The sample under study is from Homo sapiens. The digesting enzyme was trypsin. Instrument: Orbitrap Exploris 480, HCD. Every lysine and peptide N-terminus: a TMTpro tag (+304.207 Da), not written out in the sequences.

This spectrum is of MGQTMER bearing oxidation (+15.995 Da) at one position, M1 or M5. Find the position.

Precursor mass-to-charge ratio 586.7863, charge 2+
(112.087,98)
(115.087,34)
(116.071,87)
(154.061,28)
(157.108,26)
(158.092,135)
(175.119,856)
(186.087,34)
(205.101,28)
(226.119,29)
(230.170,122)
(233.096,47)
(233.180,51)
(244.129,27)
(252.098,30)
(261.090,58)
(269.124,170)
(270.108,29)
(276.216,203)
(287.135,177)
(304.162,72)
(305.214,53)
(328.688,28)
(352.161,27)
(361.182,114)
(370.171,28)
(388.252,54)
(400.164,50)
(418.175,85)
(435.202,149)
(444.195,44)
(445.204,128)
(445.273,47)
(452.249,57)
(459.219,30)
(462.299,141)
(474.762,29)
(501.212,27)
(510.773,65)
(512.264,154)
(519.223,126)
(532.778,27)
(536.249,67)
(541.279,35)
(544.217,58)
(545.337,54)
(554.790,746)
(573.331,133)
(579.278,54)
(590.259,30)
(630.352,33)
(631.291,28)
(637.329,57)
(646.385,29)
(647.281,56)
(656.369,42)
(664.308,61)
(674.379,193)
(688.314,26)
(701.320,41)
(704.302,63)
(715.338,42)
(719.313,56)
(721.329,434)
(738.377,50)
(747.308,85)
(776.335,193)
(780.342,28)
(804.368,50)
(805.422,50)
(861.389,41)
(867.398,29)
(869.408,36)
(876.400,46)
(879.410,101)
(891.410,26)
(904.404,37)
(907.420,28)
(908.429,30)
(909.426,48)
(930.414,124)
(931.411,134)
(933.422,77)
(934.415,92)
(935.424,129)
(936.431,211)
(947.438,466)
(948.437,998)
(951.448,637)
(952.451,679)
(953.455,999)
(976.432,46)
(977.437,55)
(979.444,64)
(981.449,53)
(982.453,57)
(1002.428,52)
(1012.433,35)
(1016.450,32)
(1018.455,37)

The modification is placed on M1, which gives M(ox)GQTMER. y3 at 435.202, y4 at 536.249 and y6 at 721.329 can be explained by M1 but not by M5.

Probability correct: 0.99
Interpreted peaks:
- imm R-NH3, 112.09
- y1-H2O, 157.11
- y1-NH3, 158.09
- y1, 175.12
- y2-NH3, 287.14
- y2, 304.16
- intact tag, 305.21
- y6-H2O++, 352.16
- y3-NH3, 418.18
- y3, 435.20
- b2-CH4SO, 445.27
- b1, 452.25
- y4-NH3, 519.22
- y4, 536.25
- prec-CH4SO++, 554.79
- b3-CH4SO, 573.33
- b3, 637.33
- y5-NH3, 647.28
- y5, 664.31
- b4-CH4SO, 674.38
- y6-NH3, 704.30
- y6, 721.33
- b4, 738.38
- b5-CH4SO, 805.42